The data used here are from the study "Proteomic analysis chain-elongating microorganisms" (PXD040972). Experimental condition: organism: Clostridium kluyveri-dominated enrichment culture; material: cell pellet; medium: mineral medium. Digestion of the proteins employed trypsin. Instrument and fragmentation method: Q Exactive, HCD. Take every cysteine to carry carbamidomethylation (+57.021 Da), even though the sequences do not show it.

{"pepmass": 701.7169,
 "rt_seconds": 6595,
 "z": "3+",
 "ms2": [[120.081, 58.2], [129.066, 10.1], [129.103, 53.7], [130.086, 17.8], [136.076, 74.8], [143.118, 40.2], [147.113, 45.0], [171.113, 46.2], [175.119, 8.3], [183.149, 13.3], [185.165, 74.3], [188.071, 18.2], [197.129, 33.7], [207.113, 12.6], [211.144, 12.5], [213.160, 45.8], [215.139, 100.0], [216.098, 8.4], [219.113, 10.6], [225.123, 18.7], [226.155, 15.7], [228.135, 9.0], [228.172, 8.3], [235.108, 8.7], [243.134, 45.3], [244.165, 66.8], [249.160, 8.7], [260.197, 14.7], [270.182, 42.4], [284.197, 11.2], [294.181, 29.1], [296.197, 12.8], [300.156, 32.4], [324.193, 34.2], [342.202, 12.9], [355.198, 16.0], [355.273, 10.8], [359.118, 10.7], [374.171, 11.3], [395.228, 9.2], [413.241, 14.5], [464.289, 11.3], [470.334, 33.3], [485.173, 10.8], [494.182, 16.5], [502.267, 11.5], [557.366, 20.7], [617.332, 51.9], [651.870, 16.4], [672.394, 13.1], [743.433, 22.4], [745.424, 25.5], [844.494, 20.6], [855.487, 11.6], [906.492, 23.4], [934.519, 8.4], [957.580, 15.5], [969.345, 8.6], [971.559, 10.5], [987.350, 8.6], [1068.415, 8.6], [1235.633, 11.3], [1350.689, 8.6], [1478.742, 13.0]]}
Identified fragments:
y1 +K 147.113
y2 +P 244.165
y5 +PFE 617.332
y6 +K 745.424
y7 +V 844.494
y8 +I 957.580
y11 +DDY 1350.689
y13 +GA 1478.742
b2 +VL 213.160
b3 +G 270.182
y1-H2O 129.103
y1-NH3 130.086
y2-H2O 226.155
y3-H2O 355.198
y4-H2O 502.267
a2 185.165
internal-LGL 284.197
internal-GLE 300.156
internal-GADD 359.118
internal-PFE 374.171
internal-LGLE 413.241
Imm-F 120.081
Imm-Y 136.076
Possible peptides:
  VLGLELGADDYIVKPFEPK	near certain
Modified residues: none
Monoisotopic mass: 2102.1300 Da
Explained intensity: 49%
Observed mass: 2102.129 Da
Order taken from the database: V1-L2, L4-L6, G7-A8, D9-Y11, P15-E17